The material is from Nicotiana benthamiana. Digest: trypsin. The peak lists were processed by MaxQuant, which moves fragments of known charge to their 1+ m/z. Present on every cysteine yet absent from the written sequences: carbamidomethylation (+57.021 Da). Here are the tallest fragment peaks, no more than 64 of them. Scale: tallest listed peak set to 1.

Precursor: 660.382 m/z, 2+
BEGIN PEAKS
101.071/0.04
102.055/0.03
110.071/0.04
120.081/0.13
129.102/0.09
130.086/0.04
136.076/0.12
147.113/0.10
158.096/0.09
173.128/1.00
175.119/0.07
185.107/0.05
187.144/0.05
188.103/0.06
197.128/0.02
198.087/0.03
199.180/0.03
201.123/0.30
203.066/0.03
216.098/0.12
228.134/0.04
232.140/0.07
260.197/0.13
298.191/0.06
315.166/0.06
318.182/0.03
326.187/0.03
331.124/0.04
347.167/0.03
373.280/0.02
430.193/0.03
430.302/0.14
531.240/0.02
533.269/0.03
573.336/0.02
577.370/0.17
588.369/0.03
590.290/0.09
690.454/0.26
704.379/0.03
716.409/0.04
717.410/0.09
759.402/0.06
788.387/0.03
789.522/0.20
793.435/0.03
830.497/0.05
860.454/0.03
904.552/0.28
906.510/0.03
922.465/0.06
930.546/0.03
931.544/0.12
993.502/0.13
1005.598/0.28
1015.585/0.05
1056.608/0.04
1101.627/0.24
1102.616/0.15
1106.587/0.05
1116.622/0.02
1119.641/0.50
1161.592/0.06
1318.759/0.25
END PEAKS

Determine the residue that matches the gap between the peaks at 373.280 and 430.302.
The spacing of 57.022 matches glycine (G), whose residue mass is 57.021.

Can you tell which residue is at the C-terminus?
K (lysine).

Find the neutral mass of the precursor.
A neutral mass of 1318.749 Da follows from (m/z − 1.00728) × 2.

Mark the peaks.
147.113 -> y(1) +K | 260.197 -> y(2) +L | 373.280 -> y(3) +I | 430.302 -> y(4) +G | 577.370 -> y(5) +F | 690.454 -> y(6) +L | 789.522 -> y(7) +V | 904.552 -> y(8) +D | 1005.598 -> y(9) +T | 1119.641 -> y(10) +N | 201.123 -> b(2) +SL | 315.166 -> b(3) +N | 531.240 -> b(5) +TD | 129.102 -> y(1)-H2O | 130.086 -> y(1)-NH3 | 1101.627 -> y(10)-H2O | 1102.616 -> y(10)-NH3 | 173.128 -> a(2) | 188.103 -> internal NT-CO | 198.087 -> internal NT-H2O | 216.098 -> internal NT | 228.134 -> internal LN | 318.182 -> internal LFG | 331.124 -> internal NTD | 430.193 -> internal NTDV | 120.081 -> imm(F)

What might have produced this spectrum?
* SLNTDVLFGILK (prob. 99%)

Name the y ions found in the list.
y1, y2, y3, y4, y5, y6, y7, y8, y9 and y10.

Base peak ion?
Ion a(2) is the peak at m/z 173.128: the first 2 residues (SL), charge 1+, minus CO.

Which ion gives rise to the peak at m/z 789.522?
Ion y(7) is the peak at m/z 789.522: the last 7 residues (VLFGILK), charge 1+.

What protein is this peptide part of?
RNA helicase (LOC104217996, A0A1U7VW91, Nicotiana sylvestris), residues 713 to 724; number of other genes with the same peptide: 2.